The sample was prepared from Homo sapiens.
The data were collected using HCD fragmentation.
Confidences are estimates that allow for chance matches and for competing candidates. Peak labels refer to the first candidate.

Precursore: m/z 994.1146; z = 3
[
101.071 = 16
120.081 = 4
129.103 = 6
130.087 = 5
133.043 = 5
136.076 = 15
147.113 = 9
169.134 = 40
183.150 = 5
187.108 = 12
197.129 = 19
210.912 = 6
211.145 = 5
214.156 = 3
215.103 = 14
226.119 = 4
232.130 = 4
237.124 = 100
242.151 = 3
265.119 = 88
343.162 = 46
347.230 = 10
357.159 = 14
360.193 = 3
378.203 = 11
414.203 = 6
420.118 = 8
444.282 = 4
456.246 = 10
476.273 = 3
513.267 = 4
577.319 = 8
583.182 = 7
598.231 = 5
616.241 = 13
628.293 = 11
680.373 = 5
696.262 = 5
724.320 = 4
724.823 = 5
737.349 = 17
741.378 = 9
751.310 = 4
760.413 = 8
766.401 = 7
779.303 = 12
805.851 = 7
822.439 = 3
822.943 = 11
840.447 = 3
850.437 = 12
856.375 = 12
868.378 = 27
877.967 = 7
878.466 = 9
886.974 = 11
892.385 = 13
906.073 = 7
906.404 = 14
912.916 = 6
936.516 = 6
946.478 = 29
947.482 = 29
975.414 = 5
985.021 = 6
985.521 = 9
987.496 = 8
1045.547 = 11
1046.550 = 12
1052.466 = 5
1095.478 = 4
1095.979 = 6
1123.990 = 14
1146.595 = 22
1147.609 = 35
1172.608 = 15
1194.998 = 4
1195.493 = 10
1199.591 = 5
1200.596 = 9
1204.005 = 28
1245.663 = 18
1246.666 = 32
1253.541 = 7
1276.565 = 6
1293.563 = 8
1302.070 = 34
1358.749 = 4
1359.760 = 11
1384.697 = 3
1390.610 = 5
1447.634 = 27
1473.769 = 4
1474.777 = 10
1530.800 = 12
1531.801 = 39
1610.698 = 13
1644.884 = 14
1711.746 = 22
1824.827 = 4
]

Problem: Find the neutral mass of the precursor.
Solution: That works out to 2979.322 Da: (m/z − 1.00728) × 3.

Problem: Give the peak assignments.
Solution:
147.113: y(1)
347.230: y(3)
476.273: y(4)
577.319: y(5)
737.349: y(6)
850.437: y(7)
987.496: y(8)
1276.565: y(10)
1390.610: y(11)
1447.634: y(12)
724.320: y(12)^2
1610.698: y(13)
805.851: y(13)^2
1711.746: y(14)
856.375: y(14)^2
1824.827: y(15)
912.916: y(15)^2
1095.478: y(18)^2
1123.990: y(19)^2
1204.005: y(20)^2
1253.541: y(21)^2
1302.070: y(22)^2
868.378: y(22)^3
906.073: y(23)^3
265.119: b(2)
378.203: b(3)
129.103: y(1)-H2O
130.087: y(1)-NH3
1194.998: y(20)-H2O^2
1195.493: y(20)-NH3^2
1293.563: y(22)-NH3^2
360.193: b(3)-H2O
237.124: a(2)
357.159: int. PVC[+57.0215]
420.118: int. C[+57.0215]GSD
616.241: int. PVC[+57.0215]GSD
133.043: immonium C(cam)
136.076: immonium Y
724.823: y(12)^2 isotope
906.404: y(23)^3 isotope
1095.979: y(18)^2 isotope

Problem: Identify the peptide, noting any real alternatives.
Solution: {"TYLPVC[+57.0215]GSDYITYGNEC[+57.0215]HLC[+57.0215]TESLK": 0.99}